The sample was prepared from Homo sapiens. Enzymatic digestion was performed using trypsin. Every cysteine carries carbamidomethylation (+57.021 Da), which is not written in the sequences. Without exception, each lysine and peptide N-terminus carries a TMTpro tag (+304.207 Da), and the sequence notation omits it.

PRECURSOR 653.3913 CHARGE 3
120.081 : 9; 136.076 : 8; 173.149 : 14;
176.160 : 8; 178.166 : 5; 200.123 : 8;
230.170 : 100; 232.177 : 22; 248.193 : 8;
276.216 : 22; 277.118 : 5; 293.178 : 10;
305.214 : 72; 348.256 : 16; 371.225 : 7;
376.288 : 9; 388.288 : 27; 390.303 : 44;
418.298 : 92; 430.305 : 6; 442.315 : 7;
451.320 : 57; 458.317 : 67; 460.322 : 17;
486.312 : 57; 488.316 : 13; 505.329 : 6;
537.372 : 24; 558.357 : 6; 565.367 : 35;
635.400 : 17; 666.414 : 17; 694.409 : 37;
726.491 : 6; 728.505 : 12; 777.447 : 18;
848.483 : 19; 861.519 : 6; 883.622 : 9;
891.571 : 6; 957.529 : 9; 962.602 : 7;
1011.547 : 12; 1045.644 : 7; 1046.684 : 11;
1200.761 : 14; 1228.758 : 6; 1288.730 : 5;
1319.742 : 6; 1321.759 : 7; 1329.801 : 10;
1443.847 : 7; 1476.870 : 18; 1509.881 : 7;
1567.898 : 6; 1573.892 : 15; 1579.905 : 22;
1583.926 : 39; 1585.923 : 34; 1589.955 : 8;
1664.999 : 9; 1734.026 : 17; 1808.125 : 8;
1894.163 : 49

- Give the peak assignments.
  451.320 y1 +K, 883.622 y2 +K, 442.315 y2++, 1046.684 y3 +Y, 418.298 b1 +L, 565.367 b2 +F, 694.409 b3 +E, 1200.761 y5-CH4SO, 1329.801 y6-CH4SO, 1476.870 y7-CH4SO, 777.447 b4-CH4SO, 848.483 b5-CH4SO, 1011.547 b6-CH4SO, 1443.847 b7-CH4SO, 390.303 a1, 537.372 a2, 666.414 a3, 120.081 imm. F, 136.076 imm. Y, 305.214 cleaved tag

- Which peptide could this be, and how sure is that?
  1. LFEM(ox)AYKK (confidence 99%)

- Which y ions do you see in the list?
  y1, y2 and y3.

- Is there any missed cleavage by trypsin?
  No cut occurred after K7, so the count is 1.

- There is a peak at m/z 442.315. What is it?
  Identity of m/z 442.315: y2++ - the last 2 residues (KK), charge 2+.

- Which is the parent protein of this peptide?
  Stress-70 protein, mitochondrial (HSPA9, P38646), residues 647 to 654.